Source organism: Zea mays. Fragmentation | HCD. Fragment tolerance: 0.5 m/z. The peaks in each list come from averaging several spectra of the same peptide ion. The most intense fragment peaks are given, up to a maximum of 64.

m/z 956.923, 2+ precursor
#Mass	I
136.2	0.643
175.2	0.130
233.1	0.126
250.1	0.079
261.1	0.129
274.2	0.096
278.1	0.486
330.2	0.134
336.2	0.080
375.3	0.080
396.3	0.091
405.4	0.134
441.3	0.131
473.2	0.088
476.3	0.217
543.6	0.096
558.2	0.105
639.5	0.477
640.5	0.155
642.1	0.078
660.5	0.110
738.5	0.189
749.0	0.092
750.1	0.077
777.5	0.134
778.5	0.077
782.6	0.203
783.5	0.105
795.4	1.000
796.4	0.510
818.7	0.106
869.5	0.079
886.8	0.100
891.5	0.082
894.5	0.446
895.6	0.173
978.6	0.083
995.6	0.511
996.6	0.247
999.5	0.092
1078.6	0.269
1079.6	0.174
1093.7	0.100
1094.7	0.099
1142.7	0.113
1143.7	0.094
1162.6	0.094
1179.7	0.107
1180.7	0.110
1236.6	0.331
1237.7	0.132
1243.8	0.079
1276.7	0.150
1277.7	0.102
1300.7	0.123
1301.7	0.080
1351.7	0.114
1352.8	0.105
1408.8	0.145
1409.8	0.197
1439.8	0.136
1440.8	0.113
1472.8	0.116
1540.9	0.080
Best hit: YNYGDGTM(ox)TVGVYATER
Confidence: almost certain, 99%
Modified residues: oxidation on M8 | Formula: C82H121N21O30S | Calculated monoisotopic mass: 1911.8309 Da | Bonds covered: 13 of 16
Fragment annotation: [(175.2, "y1"), (405.4, "y3"), (476.3, "y4"), (639.5, "y5"), (738.5, "y6"), (795.4, "y7"), (894.5, "y8"), (995.6, "y9"), (1142.7, "y10"), (1243.8, "y11"), (1300.7, "y12"), (1472.8, "y14"), (818.7, "y15++"), (278.1, "b2"), (441.3, "b3"), (777.5, "y7-H2O"), (978.6, "y9-NH3"), (261.1, "b2-NH3"), (250.1, "a2"), (640.5, "y5 isotope"), (796.4, "y7 isotope"), (895.6, "y8 isotope"), (996.6, "y9 isotope"), (1143.7, "y10 isotope"), (1301.7, "y12 isotope")]